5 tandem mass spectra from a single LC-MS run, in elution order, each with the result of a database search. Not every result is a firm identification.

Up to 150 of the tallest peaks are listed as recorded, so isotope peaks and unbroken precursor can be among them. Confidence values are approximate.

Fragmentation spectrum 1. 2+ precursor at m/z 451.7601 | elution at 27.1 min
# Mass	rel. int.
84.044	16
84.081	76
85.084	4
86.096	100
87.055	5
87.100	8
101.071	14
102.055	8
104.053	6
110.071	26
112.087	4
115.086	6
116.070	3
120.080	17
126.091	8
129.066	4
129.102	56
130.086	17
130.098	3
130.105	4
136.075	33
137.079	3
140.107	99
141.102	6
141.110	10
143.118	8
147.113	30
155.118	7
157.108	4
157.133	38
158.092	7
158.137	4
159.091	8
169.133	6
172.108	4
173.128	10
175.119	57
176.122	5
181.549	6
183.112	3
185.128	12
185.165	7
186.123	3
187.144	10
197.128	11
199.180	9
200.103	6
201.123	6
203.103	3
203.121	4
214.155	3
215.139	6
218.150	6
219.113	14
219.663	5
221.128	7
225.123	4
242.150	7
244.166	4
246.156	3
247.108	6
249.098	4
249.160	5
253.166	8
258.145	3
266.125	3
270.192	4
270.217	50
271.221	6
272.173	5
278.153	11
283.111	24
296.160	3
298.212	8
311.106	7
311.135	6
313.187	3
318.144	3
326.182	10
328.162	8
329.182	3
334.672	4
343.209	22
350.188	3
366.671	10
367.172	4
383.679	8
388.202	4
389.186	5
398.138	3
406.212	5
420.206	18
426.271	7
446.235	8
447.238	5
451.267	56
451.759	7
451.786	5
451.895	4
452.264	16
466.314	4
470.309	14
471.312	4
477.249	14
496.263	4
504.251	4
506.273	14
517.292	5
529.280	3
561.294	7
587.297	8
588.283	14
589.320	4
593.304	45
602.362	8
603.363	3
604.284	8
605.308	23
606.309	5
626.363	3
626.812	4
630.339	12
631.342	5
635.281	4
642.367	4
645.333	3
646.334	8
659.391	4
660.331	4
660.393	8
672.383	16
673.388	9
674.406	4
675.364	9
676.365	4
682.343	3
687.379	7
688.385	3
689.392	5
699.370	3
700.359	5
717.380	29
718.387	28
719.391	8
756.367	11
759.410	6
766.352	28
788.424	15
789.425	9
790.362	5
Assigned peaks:
immonium Q-NH3 84.044
immonium K-NH3 84.081
immonium K-NH3 isotope 85.084
immonium L/I 86.096
immonium L/I isotope 87.100
immonium Q 101.071
immonium M 104.053
y1-H2O 129.102
y1-NH3 130.086
y1-H2O isotope 130.105
y1 147.113
a1 157.133
a1 isotope 158.137
b4(2+) 249.160
a2 270.217
a2 isotope 271.221
y2 278.153
b2 298.212
b5(2+) 313.187
internal QAQ 328.162
y3-H2O 388.202
y3-NH3 389.186
y3 406.212
b3 426.271
precursor(2+) 451.759
y4 477.249
y5-NH3 588.283
y5 605.308
y5 isotope 606.309
ID: K[Propionyl]LQAQMK - 0.75

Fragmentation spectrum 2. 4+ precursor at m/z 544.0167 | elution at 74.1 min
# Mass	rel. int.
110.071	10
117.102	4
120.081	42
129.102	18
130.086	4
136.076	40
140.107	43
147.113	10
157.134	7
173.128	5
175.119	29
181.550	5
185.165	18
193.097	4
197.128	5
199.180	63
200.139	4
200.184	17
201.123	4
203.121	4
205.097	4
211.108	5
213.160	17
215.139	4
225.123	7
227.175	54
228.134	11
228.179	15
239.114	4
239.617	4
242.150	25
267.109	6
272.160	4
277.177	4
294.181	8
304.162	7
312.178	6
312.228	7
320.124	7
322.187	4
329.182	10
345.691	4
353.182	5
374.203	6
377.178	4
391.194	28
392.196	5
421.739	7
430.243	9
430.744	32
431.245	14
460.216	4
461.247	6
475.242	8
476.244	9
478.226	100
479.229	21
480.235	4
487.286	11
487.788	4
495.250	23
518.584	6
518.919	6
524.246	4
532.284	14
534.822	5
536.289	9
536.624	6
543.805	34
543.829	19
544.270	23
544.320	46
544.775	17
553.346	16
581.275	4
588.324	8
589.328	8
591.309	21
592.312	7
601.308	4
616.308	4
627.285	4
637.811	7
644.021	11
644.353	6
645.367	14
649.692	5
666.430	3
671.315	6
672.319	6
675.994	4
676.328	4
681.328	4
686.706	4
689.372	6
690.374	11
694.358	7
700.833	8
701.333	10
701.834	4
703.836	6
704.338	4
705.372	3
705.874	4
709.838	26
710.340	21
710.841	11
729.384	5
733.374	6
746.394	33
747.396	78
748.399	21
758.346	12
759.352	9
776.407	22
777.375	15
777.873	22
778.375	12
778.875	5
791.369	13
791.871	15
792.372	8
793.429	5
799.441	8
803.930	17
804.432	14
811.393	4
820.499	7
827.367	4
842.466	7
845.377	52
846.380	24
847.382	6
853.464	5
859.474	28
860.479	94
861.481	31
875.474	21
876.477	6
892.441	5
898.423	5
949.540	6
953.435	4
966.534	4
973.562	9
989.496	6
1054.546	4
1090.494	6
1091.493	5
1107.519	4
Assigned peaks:
immonium H 110.071
immonium F 120.081
immonium Y 136.076
y1 175.119
b2 205.097
y2 304.162
b3 320.124
internal K[Propionyl]SG 329.182
y3 391.194
y3 isotope 392.196
y4-H2O 460.216
y4 478.226
y4 isotope 479.229
y4 2nd isotope 480.235
y5 591.309
y5 isotope 592.312
b10(2+) 637.811
b11(2+) 681.328
b12-H2O(2+) 700.833
b12-H2O(2+) isotope 701.333
b12-H2O(2+) 2nd isotope 701.834
b12(2+) 709.838
b12(2+) isotope 710.340
b12(2+) 2nd isotope 710.841
b13(2+) 791.369
b13(2+) isotope 791.871
b13(2+) 2nd isotope 792.372
y7 811.393
y8 898.423
b8 953.435
b9 1090.494
b9 isotope 1091.493
ID: FGDYNKEVHK[Propionyl]SGYLSSER selected as M+1 - 0.90
PTMs: propionylation on K10; Chemical formula: C96H142N26O32

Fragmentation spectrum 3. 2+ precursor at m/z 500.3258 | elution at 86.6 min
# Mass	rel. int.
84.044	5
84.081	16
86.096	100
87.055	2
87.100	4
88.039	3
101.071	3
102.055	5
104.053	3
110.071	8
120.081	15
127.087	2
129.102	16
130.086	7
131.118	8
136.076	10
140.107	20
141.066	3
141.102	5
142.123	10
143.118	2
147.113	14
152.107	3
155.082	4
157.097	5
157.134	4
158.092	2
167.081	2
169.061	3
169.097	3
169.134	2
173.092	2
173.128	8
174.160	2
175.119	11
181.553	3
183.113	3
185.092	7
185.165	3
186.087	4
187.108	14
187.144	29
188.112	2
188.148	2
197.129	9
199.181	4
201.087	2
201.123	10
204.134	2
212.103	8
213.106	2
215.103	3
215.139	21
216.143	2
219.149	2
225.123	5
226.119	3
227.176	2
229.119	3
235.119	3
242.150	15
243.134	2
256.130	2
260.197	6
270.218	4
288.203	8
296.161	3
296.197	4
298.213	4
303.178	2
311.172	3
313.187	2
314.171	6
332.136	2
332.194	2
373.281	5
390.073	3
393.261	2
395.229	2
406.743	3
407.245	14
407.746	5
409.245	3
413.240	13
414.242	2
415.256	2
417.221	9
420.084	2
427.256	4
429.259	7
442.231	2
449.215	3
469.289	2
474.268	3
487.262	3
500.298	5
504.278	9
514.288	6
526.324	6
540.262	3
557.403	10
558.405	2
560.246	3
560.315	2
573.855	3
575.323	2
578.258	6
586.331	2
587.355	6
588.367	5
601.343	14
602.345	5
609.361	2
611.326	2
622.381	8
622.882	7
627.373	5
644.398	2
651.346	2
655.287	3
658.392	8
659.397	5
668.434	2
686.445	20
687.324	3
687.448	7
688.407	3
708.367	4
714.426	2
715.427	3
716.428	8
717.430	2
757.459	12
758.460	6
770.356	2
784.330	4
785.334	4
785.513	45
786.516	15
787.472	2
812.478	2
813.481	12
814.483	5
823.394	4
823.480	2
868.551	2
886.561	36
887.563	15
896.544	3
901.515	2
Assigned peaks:
immonium E-H2O 84.044
immonium K-NH3 84.081
immonium L/I 86.096
immonium L/I isotope 87.100
immonium E 102.055
y1-H2O 129.102
y1-NH3 130.086
y1 147.113
a2 187.144
a2 isotope 188.148
b2-H2O 197.129
b2 215.139
b2 isotope 216.143
y2 260.197
b3-H2O 296.197
y3 373.281
y6(2+) 393.261
internal VEK[Propionyl]-H2O 395.229
internal EK[Propionyl]I-H2O 409.245
internal VEK[Propionyl] 413.240
internal VEK[Propionyl] isotope 414.242
internal EK[Propionyl]I 427.256
internal TVEK[Propionyl] 514.288
internal VEK[Propionyl]I 526.324
y4 557.403
y4 isotope 558.405
b5-H2O 609.361
b5 627.373
y5-H2O 668.434
y5 686.445
y5 isotope 687.448
y6 785.513
y6 isotope 786.516
y7-H2O 868.551
y7 886.561
y7 isotope 887.563
ID: ITVEK[Propionyl]IIK - 0.90
PTMs: propionylation on K5; Chemical formula: C47H86N10O13

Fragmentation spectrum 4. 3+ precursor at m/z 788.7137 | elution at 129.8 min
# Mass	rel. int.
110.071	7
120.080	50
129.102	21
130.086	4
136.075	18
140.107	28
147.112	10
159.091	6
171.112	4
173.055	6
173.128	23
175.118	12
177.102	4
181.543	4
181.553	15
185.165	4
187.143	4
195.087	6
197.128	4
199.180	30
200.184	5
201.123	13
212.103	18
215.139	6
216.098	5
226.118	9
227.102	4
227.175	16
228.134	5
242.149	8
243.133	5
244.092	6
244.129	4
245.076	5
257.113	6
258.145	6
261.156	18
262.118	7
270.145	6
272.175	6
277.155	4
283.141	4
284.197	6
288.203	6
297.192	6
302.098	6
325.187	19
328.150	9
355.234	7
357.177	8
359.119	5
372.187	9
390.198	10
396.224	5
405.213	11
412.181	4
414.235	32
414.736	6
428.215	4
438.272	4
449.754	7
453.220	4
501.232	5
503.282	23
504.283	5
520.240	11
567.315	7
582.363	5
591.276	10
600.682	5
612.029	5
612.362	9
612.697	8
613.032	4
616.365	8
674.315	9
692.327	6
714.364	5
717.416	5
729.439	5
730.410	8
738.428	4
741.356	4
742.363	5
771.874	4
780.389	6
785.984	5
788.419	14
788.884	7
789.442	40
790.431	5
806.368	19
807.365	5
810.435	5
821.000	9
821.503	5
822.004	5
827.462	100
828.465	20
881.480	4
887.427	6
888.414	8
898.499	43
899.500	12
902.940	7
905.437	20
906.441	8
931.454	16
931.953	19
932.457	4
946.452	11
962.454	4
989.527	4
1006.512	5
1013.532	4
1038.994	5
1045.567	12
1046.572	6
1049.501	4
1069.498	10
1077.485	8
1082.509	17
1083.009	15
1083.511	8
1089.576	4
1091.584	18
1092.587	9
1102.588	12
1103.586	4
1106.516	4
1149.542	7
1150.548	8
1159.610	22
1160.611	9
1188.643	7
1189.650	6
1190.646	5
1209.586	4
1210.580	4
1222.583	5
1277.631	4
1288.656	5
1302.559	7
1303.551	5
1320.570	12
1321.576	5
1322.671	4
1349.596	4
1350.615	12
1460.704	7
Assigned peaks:
immonium H 110.071
immonium F 120.080
immonium Y 136.075
a2 173.128
y1 175.118
b2 201.123
b3-H2O 270.145
y2 288.203
y10(2+) 714.364
y11(2+) 771.874
y13(2+) 902.940
y14(2+) 946.452
y7-H2O 989.527
y17(2+) 1038.994
y18(2+) 1082.509
y18(2+) isotope 1083.009
y18(2+) 2nd isotope 1083.511
y8-H2O 1149.542
y8-NH3 1150.548
ID: SLSGGASYVDFLC[Carbamidomethyl]HMHK[Carbamidomethyl]EIR - 0.20; SLSGGASYVDFLC[Carbamidomethyl]H[Carbamidomethyl]MHKEIR - 0.05; SLSGGASYVDFLC[Carbamidomethyl]HMH[Carbamidomethyl]KEIR - 0.05
Same sequence; the site is what is uncertain.

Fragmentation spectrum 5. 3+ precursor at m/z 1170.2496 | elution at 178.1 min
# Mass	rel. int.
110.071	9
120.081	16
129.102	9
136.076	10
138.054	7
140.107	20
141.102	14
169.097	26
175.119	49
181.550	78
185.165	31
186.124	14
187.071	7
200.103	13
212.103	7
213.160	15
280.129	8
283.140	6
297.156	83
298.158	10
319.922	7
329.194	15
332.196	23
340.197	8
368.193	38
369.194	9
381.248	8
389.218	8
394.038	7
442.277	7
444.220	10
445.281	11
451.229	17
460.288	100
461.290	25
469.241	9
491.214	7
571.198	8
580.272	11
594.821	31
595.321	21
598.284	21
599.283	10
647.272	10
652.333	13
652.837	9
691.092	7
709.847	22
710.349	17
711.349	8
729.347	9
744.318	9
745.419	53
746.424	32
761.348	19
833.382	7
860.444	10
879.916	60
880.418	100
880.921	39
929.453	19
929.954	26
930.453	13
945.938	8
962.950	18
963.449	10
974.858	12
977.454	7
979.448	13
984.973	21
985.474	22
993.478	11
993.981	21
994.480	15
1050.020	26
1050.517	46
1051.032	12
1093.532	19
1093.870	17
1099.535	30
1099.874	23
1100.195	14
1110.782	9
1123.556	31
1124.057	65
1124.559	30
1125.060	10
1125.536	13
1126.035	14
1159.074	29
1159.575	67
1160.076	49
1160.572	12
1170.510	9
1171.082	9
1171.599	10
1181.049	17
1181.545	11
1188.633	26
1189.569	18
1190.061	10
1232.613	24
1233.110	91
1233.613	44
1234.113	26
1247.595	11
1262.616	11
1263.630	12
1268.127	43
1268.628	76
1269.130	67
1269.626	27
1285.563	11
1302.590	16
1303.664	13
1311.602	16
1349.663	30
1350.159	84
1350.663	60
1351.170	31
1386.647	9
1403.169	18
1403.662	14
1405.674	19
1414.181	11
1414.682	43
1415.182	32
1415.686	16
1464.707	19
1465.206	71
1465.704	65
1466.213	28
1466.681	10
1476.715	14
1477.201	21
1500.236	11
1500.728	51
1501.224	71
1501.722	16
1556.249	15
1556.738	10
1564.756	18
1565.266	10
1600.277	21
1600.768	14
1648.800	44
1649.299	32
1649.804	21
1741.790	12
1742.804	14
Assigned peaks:
immonium F 120.081
immonium Y 136.076
y1 175.119
a2 185.165
b2 213.160
internal ART 329.194
internal AFI 332.196
b4 381.248
internal FIQ 389.218
y4-H2O 442.277
internal DART 444.220
y4 460.288
y4 isotope 461.290
internal PQDDD 571.198
y11(2+) 594.821
y11(2+) isotope 595.321
y12(2+) 652.333
y12(2+) isotope 652.837
y13(2+) 709.847
y13(2+) isotope 710.349
y7 745.419
y7 isotope 746.424
y8 860.444
y16(2+) 879.916
y16(2+) isotope 880.418
y16(2+) 2nd isotope 880.921
y17(2+) 929.453
y17(2+) isotope 929.954
y17(2+) 2nd isotope 930.453
y18-NH3(2+) 984.973
y18-NH3(2+) isotope 985.474
y18(2+) 993.478
y18(2+) isotope 993.981
y18(2+) 2nd isotope 994.480
y19(2+) 1050.020
y19(2+) isotope 1050.517
y30(3+) 1099.535
y30(3+) isotope 1099.874
y20(2+) 1123.556
y20(2+) isotope 1124.057
y20(2+) 2nd isotope 1124.559
y20(2+) 3rd isotope 1125.060
y21(2+) 1159.074
y21(2+) isotope 1159.575
y21(2+) 2nd isotope 1160.076
y21(2+) 3rd isotope 1160.572
y11 1188.633
y22(2+) 1232.613
b12 1263.630
y23(2+) 1268.127
y23(2+) isotope 1268.628
y23(2+) 2nd isotope 1269.130
y23(2+) 3rd isotope 1269.626
y12 1303.664
y24(2+) 1349.663
y24(2+) isotope 1350.159
y24(2+) 2nd isotope 1350.663
y24(2+) 3rd isotope 1351.170
y25-NH3(2+) 1405.674
y25(2+) 1414.181
y26(2+) 1464.707
y27(2+) 1500.236
y28-NH3(2+) 1556.249
y28-NH3(2+) isotope 1556.738
y28(2+) 1564.756
y28(2+) isotope 1565.266
y29(2+) 1600.277
y29(2+) isotope 1600.768
y30(2+) 1648.800
y30(2+) isotope 1649.299
y30(2+) 2nd isotope 1649.804
y16-NH3 1741.790
y16-NH3 isotope 1742.804
ID: VLPAQ[Deamidated]ATEYAFAFIQVPQDDDARTDAVDSVVR - 0.55; VLPAQATEYAFAFIQ[Deamidated]VPQDDDARTDAVDSVVR - 0.10; VLPAQATEYAFAFIQVPQDDDARTDAVDSVVR selected as M+1 - 0.10

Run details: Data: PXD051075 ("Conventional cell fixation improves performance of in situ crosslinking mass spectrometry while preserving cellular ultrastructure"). The study covers Escherichia coli and Homo sapiens. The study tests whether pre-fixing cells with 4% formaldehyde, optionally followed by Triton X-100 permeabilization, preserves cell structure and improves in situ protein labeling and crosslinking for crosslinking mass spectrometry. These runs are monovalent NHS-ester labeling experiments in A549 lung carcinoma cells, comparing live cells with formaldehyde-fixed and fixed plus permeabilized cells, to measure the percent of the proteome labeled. Sample details: strain: A549; material: cells; treatment: 4% formaldehyde fixation; dose: 1 mM labeling reagent; time: 30 min labeling; medium: Ham's F-12K with 10% FBS. Peptides were generated by digestion with trypsin. The fragmentation method was HCD, and the measurements were made on Orbitrap Eclipse.